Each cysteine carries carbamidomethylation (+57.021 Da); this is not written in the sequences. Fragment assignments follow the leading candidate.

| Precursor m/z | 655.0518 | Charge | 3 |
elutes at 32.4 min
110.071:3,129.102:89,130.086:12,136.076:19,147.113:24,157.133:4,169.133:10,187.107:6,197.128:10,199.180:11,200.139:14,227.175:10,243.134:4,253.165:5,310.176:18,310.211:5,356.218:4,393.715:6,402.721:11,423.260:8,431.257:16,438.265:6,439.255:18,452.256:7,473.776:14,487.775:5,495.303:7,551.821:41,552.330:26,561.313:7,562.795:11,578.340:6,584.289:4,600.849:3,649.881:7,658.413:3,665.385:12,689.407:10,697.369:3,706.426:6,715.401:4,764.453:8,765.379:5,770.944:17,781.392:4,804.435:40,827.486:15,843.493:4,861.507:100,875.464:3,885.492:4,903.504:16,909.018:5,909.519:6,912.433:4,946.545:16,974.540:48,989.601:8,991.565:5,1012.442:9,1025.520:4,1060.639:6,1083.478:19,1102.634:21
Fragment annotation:
147.113 → y1 +K
310.176 → y2 +Y
423.260 → y3 +L
665.385 → y5 +IE
764.453 → y6 +V
861.507 → y7 +P
431.257 → y7^2
989.601 → y8 +K
495.303 → y8^2
1060.639 → y9 +A
561.313 → b4
689.407 → b5 +K
804.435 → b6 +D
402.721 → b6^2
903.504 → b7 +V
452.256 → b7^2
974.540 → b8 +A
487.775 → b8^2
1102.634 → b9 +K
551.821 → b9^2
649.881 → b11^2 +PV
706.426 → b12^2 +I
770.944 → b13^2 +E
827.486 → b14^2 +L
909.018 → b15^2 +Y
129.102 → y1-H2O
130.086 → y1-NH3
843.493 → y7-H2O
253.165 → b2-NH3
393.715 → b6-H2O^2
885.492 → b7-H2O
946.545 → a8
169.133 → internal PV-CO
197.128 → internal PV
200.139 → internal AK
243.134 → internal IE
310.211 → internal PVI
356.218 → internal IEL
439.255 → internal PVIE
715.401 → internal PVIELY
136.076 → imm Y
909.519 → b15^2+i
Suggested sequence: LRQYKDVAKPVIELYK (0.99)
Modified residues: none
Chemical formula: C92H151N23O24
Monoisotopic mass: 1962.1302 Da
Explained intensity: 81%
Backbone bonds with an ion: 12 of 15
Precursor neutral mass: 1962.134 Da
Order not shown by the fragments: L1-Y4

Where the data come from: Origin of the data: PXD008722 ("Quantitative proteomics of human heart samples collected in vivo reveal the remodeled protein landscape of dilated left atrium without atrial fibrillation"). Sample origin: Homo sapiens. Conditions of this sample: material: right atrium biopsy; clinical group: mitral valve regurgitation; fraction: 5. The proteins underwent trypsin digestion. MS2 spectra: HCD, acquired on Q Exactive.